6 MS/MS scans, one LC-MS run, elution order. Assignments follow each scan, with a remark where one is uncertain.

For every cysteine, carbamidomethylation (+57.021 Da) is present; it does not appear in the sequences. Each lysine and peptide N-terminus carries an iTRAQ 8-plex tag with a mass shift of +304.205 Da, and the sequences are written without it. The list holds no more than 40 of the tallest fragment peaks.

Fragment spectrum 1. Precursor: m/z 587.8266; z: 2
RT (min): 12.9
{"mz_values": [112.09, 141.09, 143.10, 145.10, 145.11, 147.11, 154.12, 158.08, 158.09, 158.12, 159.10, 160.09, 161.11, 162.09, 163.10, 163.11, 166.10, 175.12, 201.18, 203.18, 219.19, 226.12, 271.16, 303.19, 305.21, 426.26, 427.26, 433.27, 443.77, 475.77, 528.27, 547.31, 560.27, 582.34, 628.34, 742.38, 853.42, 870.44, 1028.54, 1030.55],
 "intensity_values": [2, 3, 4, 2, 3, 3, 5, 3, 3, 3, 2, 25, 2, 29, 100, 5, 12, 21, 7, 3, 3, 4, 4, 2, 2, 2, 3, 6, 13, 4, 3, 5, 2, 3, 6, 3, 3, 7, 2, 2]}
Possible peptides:
- QNPQLDR (confidence 40%)
- something else (confidence 60%)
Observed mass: 1173.639 Da
Matched peaks: y1 = 175.12, y5 = 628.34, y6 = 742.38, b1 = 433.27, b2 = 547.31, y1-NH3 = 158.09, Imm-R-NH3 = 112.09, cleaved tag = 305.21

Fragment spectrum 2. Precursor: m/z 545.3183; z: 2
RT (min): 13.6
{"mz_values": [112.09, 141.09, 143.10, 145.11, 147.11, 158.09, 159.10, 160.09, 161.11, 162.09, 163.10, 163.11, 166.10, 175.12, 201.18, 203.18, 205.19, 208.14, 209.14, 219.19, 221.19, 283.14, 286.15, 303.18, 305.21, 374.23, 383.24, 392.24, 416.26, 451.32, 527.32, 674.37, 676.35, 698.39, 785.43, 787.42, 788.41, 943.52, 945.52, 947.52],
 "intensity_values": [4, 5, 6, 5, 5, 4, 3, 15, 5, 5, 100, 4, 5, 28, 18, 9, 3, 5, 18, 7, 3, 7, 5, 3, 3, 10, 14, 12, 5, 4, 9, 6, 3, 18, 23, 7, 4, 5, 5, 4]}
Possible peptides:
- SPANIQR (confidence 65%)
- something else (confidence 35%)
Observed mass: 1088.622 Da
Matched peaks: y1 = 175.12, y2 = 303.18, y3 = 416.26, y6 = 698.39, b1 = 392.24, b4 = 674.37, y1-NH3 = 158.09, y2-NH3 = 286.15, Imm-R-NH3 = 112.09

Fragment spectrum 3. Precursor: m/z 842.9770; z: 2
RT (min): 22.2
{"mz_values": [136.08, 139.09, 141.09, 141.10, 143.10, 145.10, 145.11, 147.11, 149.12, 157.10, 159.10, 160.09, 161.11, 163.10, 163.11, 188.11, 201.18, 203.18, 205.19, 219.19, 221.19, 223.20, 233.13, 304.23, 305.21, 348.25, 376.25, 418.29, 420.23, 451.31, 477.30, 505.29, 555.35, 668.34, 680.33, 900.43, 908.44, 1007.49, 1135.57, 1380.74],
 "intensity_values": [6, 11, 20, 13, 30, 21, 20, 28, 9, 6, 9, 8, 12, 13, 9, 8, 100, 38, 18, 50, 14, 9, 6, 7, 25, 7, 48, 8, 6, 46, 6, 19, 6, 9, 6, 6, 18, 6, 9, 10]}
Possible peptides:
- ACGSLDVQVK (confidence 85%)
- something else (confidence 15%)
Protein: Transposase (MAE_21970, B0JG14)
Observed mass: 1683.939 Da
Matched peaks: y1 = 451.31, b1 = 376.25, b4 = 680.33, b6 = 908.44, b7 = 1007.49, b8 = 1135.57, a1 = 348.25, cleaved tag = 305.21

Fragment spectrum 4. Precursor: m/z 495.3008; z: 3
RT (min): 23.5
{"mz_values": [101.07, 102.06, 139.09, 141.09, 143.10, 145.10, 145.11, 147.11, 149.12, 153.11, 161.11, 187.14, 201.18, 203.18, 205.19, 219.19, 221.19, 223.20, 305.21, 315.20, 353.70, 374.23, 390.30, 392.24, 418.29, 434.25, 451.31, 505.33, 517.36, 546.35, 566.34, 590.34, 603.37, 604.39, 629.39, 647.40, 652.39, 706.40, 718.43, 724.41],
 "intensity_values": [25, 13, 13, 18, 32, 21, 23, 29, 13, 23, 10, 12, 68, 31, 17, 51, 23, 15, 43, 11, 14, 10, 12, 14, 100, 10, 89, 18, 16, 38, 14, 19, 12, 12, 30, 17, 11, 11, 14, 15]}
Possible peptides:
- LQTLGTDK (confidence 95%)
Protein: Putative HlyD family secretion protein (MAE_40900, B0JR43)
Observed mass: 1482.881 Da
Matched peaks: y1 = 451.31, y2 = 566.34, y4 = 724.41, b1 = 418.29, b2 = 546.35, b3 = 647.40, y4-H2O = 706.40, y4-H2O²⁺ = 353.70, b3-H2O = 629.39, a1 = 390.30, Imm-Q = 101.07, cleaved tag = 305.21

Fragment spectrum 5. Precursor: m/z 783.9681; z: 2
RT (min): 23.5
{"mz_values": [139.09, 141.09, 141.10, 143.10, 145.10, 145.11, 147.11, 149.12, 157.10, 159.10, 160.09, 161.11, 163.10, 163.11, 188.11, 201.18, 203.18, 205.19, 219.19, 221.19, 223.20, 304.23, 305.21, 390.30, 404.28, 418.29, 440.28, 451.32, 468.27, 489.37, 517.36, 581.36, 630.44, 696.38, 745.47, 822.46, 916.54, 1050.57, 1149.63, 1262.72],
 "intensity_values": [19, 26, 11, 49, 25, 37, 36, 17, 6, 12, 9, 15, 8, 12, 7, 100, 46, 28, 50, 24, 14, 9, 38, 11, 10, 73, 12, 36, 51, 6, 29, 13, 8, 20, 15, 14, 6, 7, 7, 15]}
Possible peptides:
- IVLDGNAEK (confidence 90%)
Protein: Phosphodiester glycosidase domain-containing protein (MAE_54360, B0JGJ2)
Observed mass: 1565.922 Da
Matched peaks: y1 = 451.32, y5 = 822.46, y7 = 1050.57, y8 = 1149.63, b1 = 418.29, b2 = 517.36, b3 = 630.44, b4 = 745.47, b6 = 916.54, a1 = 390.30, a2 = 489.37, cleaved tag = 305.21

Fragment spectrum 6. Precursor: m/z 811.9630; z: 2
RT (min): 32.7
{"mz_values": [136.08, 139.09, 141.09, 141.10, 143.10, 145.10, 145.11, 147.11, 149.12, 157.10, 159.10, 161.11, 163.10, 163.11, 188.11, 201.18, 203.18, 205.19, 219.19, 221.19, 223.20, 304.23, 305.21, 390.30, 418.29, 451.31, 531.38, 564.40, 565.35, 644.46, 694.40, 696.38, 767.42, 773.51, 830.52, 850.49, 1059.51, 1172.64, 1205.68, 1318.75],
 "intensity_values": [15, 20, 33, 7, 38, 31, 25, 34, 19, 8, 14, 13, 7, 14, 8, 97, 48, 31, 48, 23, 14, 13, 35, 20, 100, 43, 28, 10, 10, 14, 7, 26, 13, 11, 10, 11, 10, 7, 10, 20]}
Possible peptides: unidentified
Observed mass: 1621.911 Da

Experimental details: This sample is of Microcystis aeruginosa origin. The sample: strain: FACHB-905; material: cells; medium: BG-11 with varied phosphorus; time: 7 days; mixed conditions: phosphorus 5.4 mg/L (2 replicates), 0.054 mg/L (3 replicates), 0 mg/L (3 replicates); fraction: SCX fraction 7. Digestion protease: trypsin. These are HCD spectra acquired on Q Exactive HF.